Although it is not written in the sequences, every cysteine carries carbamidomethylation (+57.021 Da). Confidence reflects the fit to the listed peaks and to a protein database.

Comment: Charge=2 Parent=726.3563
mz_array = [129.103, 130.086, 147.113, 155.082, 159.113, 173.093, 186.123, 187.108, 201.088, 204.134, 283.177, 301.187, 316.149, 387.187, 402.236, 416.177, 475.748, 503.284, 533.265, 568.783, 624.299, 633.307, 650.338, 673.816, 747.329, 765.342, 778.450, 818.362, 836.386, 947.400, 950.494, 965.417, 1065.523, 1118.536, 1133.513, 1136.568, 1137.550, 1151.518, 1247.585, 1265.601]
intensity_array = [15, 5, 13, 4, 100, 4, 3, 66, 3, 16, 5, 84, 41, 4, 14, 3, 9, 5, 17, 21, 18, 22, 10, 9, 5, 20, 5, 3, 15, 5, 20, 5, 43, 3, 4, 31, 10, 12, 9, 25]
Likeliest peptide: SVEAN[Deamidated]GDKFTTPGK (0.99)
Mods: deamidation on N5
Backbone bonds with an ion: 10 of 13
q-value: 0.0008
Protein match: Oligopeptide ABC transporter, periplasmic oligopeptide-binding protein (BruAb2_0684, Q577U3)
Taxon: Brucella abortus
Order not fixed by the main ion series: S1-V2, G6-D7, K8-F9
Fragment annotation:
129.103 y1-H2O
130.086 y1-NH3
147.113 y1
155.082 int PG
159.113 a2
173.093 int EA-CO
186.123 y2-H2O
187.108 b2
201.088 int EA
204.134 y2
283.177 y3-H2O
301.187 y3
316.149 b3
387.187 b4
402.236 y4
416.177 int N[Deamidated]GDK
475.748 y9++
503.284 y5
533.265 y10++
568.783 y11++
624.299 y12-H2O++
633.307 y12++
778.450 y7
950.494 y9
1065.523 y10
1118.536 y11-H2O
1133.513 b11-H2O
1136.568 y11
1151.518 b11
1247.585 y12-H2O
1265.601 y12

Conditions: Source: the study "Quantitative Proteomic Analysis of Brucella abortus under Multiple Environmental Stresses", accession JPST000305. The sample was sourced from Brucella abortus. Brucella abortus was exposed for 3 h to seven single stresses (serum, nutrient starvation, acid/heat/salt/osmotic, peroxide/nitric oxide, oxygen deficiency, iron limitation, polymyxin B) and a combined multi-stress, then compared with a control grown in tryptic soy broth. Label-free proteomics quantified the proteome changes, with two biological and two technical replicates per condition. The sample: strain: 104-M; material: cells. Digestion enzyme: trypsin. Spectra from Q Exactive.